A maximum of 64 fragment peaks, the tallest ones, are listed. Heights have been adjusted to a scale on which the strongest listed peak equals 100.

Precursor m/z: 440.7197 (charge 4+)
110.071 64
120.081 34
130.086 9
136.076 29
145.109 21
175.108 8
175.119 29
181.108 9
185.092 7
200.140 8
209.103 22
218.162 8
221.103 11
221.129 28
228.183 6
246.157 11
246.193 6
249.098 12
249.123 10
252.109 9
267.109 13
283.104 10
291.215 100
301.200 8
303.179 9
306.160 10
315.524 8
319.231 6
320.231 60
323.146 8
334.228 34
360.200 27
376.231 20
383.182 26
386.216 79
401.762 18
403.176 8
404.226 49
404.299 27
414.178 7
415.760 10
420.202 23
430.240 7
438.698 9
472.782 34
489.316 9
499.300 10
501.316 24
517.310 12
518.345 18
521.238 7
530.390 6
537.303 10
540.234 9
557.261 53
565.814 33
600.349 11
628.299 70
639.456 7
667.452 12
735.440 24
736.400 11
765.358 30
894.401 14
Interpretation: (+144.10)-TGTITTFEHAHNMR (0.99)
Modifications: an iTRAQ 4-plex tag on the N-terminus
Molecular formula: C72[13C]3H118N23[15N]O23S
Calculated monoisotopic mass: 1758.8593 Da
Error: -5.5 ppm
Explained intensity: 56%
Bond coverage: 12 of 13
Protein match: Elongation factor 2 (Eef2, P58252)
Order taken from the database: none
Ions assigned:
* 175.119 = y(1)
* 306.160 = y(2)
* 420.202 = y(3)
* 557.261 = y(4)
* 628.299 = y(5)
* 765.358 = y(6)
* 383.182 = y(6)++
* 894.401 = y(7)
* 521.238 = y(8)++
* 246.157 = b(1)
* 303.179 = b(2)
* 404.226 = b(3)
* 517.310 = b(4)
* 403.176 = y(3)-NH3
* 540.234 = y(4)-NH3
* 438.698 = y(7)-H2O++
* 386.216 = b(3)-H2O
* 499.300 = b(4)-H2O
* 600.349 = b(5)-H2O
* 218.162 = a(1)
* 376.231 = a(3)
* 489.316 = a(4)
* 181.108 = internal-HA-CO
* 209.103 = internal-HA
* 221.129 = internal-TF-CO
* 249.098 = internal-EH-H2O
* 249.123 = internal-TF
* 252.109 = internal-HN
* 267.109 = internal-EH
* 323.146 = internal-AHN
* 414.178 = internal-FEH
* 110.071 = immonium H
* 120.081 = immonium F
* 145.109 = whole tag

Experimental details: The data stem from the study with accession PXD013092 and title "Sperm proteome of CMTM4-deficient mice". The biological material was derived from Mus musculus. Recorded for this sample: material: sperm; itraq mix: Cmtm4 knockout and wild type. The enzyme used for digestion was trypsin. Instrument | Q Exactive.